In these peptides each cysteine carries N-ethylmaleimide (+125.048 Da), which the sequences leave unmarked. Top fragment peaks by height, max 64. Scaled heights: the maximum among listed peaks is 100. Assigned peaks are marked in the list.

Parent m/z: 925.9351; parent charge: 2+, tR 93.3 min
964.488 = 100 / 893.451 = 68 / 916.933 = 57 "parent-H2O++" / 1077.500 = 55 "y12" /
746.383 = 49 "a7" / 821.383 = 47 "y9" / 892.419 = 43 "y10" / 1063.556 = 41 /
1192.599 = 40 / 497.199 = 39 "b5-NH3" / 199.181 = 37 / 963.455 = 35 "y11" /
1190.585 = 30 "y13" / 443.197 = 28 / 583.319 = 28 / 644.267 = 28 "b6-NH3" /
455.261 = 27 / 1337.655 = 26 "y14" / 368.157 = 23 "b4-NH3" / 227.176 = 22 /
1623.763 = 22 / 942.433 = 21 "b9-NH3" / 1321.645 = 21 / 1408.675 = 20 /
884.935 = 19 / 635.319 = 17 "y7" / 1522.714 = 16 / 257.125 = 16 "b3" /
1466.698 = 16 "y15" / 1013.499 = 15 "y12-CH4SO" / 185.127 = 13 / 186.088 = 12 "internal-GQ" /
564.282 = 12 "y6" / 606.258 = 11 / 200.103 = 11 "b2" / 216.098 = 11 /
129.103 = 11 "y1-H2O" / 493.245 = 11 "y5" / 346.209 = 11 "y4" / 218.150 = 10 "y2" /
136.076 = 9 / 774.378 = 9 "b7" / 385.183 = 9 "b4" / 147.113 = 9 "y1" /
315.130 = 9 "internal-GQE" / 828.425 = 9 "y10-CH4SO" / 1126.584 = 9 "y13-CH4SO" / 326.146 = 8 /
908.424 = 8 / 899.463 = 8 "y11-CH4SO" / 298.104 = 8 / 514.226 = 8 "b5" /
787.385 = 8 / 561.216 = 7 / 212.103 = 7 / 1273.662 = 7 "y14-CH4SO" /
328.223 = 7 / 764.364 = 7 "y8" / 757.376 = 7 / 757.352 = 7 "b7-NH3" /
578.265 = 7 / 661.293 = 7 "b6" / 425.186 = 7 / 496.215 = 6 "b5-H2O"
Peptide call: QAGQEFLNAAGEAAM(+15.99)GAAK - fairly high, 90%
Modifications: oxidation on M15
Molecular formula: C77H123N23O28S
Monoisotopic mass: 1849.8629 Da
Explained intensity: 53%
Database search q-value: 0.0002
From protein: Calpain-A (CalpA, Q11002)
Position in protein: 10-28
Organism: Drosophila melanogaster
Observed mass: 1849.856 Da
Stretches of unproven order: Q1-A2, G16-A17

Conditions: Organism of origin: Drosophila melanogaster. Experimental condition: strain: S2R+; material: cells; silac mix: Hakai knockdown (heavy) vs lacZ control knockdown (light), forward. The peptides result from digestion with trypsin. MS/MS on Q Exactive Plus, fragmentation by HCD.